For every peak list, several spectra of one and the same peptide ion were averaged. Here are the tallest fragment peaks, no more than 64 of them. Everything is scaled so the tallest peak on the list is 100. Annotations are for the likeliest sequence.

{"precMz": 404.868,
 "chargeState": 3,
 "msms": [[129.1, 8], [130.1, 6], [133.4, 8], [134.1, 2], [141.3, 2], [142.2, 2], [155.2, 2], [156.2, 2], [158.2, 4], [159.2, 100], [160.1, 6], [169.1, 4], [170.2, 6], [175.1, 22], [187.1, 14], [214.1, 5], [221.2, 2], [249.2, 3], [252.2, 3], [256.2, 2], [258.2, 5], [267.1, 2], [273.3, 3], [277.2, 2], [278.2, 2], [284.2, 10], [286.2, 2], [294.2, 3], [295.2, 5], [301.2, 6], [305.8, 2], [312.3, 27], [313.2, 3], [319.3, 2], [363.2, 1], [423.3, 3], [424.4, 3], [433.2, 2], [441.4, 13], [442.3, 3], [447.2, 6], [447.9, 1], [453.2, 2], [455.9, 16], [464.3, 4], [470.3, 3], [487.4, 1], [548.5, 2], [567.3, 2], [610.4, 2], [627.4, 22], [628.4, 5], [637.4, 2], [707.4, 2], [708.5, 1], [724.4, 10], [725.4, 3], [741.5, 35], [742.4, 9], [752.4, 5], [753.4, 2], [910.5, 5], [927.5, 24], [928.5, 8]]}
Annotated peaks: 175.1 is y1; 312.3 is y2; 441.4 is y3; 627.4 is y4; 741.5 is y5; 927.5 is y6; 464.3 is y6++; 187.1 is b2; 286.2 is b3; 295.2 is y2-NH3; 423.3 is y3-H2O; 424.4 is y3-NH3; 724.4 is y5-NH3; 169.1 is b2-H2O; 258.2 is a3; 159.2 is imm W; 442.3 is y3 isotope; 628.4 is y4 isotope; 725.4 is y5-NH3 isotope; 742.4 is y5 isotope; 928.5 is y6 isotope
Leading candidate: VSVWNWEHR - 99%
Mods: none | Chemical formula: C56H77N17O14 | Theoretical neutral mass: 1211.5836 Da | Intensity explained: 68% | Bonds covered: 7 of 8

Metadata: The sample was taken from Zea mays. The data were collected using HCD fragmentation. Fragment tolerance: 0.5 m/z.